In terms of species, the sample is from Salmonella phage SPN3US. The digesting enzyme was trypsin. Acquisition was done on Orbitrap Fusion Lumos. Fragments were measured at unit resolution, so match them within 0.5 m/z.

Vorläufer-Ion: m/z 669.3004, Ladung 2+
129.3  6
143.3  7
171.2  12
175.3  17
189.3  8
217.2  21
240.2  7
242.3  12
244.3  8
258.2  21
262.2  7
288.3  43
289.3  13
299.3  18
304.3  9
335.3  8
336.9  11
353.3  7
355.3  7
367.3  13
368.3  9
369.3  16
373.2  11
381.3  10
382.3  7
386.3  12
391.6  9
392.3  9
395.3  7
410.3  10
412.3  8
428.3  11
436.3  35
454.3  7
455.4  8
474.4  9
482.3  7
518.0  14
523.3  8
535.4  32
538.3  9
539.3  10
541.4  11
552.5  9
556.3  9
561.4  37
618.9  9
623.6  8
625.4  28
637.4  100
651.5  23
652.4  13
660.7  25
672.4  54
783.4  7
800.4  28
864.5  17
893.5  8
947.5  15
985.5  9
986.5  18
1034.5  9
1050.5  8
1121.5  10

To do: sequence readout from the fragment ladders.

The precursor at m/z 669.3004 with charge 2+ has a neutral mass of 1336.586 Da.

y-ion series, C-terminus onward, starting at 19.018 (water plus a proton):
y1 175.3: +156.3 = R
y2 335.3: +160.0 = C(+57.02)
y3 436.3: +101.0 = T
y4 535.4: +99.1 = V
y5 672.4: +137.0 = H
y6 800.4: +128.0 = K/Q
y7 947.5: +147.1 = F
y8 1034.5: +87.0 = S
y9 1121.5: +87.0 = S
Gap between the last y ion and the whole peptide (MH+): 216.1 = maybe D + T, or E + S; order not shown

b series read N-terminus first; origin at a proton (1.007):
b2 217.2: +216.2 = maybe D + T, or E + S; order not shown
b3 304.3: +87.1 = S
b5 538.3: +234.0 = maybe A + Y, or F + S, or H + P, or M(+15.99) + S; order not shown

Result: (216.2 Da)SSF(K/Q)HVTC(cam)R, incomplete where a mass is shown.

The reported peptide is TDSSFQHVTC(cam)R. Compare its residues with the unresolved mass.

Gap 216.2 -> TD (216.075)
The peptide's calculated mass is 1336.583 Da.

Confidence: high
Fragment annotation: y1 175.3 | a2 189.3 | b2 217.2 | b3 304.3 | y2 335.3 | y5 2+ 336.9 | b4-H2O 373.2 | y3 436.3 | y7 2+ 474.4 | y8 2+ 518.0 | y4 535.4 | b5 538.3 | y9 2+ 561.4 | y10 2+ 618.9 | prec-H2O 2+ 660.7 | y5 672.4 | y6-NH3 783.4 | y6 800.4 | y7 947.5 | b9-H2O 985.5 | b9-NH3 986.5 | y8 1034.5 | y9 1121.5